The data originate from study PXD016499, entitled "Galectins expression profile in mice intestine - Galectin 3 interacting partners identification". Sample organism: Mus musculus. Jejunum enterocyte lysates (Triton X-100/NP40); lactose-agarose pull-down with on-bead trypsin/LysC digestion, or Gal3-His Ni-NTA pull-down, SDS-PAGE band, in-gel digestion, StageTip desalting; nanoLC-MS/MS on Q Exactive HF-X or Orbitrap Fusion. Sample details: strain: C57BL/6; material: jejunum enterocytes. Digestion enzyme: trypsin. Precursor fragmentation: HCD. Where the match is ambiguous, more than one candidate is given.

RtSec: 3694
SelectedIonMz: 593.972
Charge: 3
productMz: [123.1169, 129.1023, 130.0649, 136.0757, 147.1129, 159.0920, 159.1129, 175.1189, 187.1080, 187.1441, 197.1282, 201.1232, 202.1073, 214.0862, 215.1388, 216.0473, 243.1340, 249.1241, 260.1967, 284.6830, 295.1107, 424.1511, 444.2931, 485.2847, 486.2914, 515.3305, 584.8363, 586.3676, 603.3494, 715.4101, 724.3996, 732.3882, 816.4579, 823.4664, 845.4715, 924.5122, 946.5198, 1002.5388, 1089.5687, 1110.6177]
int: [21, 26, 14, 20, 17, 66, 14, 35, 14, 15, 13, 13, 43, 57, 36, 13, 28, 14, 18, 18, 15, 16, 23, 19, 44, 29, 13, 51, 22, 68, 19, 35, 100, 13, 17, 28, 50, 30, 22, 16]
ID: FM[Oxidation]EFVSVTVTHPELK (prob. 0.99)
Modified residues: oxidation on M2
Chemical formula: C82H126N18O24S
Theoretical neutral mass: 1778.8913 Da
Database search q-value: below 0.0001
Order taken from the database: F1-M2, F4-V5, S6-V7, T10-H11, P12-E13
Explained peaks: 129.1023 y1-H2O, 147.1129 y1, 260.1967 y2, 295.1107 b2, 424.1511 b3, 486.2914 y4, 724.3996 y6, 823.4664 y7, 924.5122 y8, 1110.6177 y10